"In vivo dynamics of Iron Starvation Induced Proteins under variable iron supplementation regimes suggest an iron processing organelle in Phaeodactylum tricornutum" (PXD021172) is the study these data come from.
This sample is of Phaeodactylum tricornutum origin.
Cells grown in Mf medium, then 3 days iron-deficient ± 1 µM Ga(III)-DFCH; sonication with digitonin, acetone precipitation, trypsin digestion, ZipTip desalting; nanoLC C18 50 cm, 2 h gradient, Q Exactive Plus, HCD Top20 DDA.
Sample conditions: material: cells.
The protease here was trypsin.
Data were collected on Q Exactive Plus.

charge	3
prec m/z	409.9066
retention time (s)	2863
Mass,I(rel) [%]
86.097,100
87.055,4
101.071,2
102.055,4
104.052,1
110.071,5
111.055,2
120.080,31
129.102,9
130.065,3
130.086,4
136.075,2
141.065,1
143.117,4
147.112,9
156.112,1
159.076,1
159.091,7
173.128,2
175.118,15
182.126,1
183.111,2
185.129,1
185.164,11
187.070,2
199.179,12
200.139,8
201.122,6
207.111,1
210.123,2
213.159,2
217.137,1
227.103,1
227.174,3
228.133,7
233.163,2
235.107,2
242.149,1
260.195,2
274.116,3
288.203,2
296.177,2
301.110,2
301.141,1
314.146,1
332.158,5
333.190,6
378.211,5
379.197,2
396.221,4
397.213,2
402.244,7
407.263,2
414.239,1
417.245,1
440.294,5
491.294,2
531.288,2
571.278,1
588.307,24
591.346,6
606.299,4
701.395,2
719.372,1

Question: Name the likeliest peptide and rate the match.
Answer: QVVSILGENIR, probability 0.99

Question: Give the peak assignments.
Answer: 86.10 (imm(L/I)), 87.06 (imm(N)), 101.07 (a1), 102.06 (imm(E)), 159.08 (int. GE-CO), 173.13 (int. SI-CO), 175.12 (y1), 183.11 (int. SI-H2O), 187.07 (int. GE), 199.18 (int. IL-CO), 200.14 (a2), 201.12 (int. SI), 210.12 (b2-H2O), 227.17 (int. IL), 228.13 (b2), 288.20 (y2), 396.22 (b4-H2O), 397.21 (b4-NH3), 402.24 (y3), 414.24 (b4), 531.29 (y4), 571.28 (y5-NH3), 588.31 (y5), 701.40 (y6)

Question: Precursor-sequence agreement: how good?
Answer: m/z (calc) = 409.9067; error = -0.3 ppm.

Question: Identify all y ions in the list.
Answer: y1, y2, y3, y4, y5 and y6.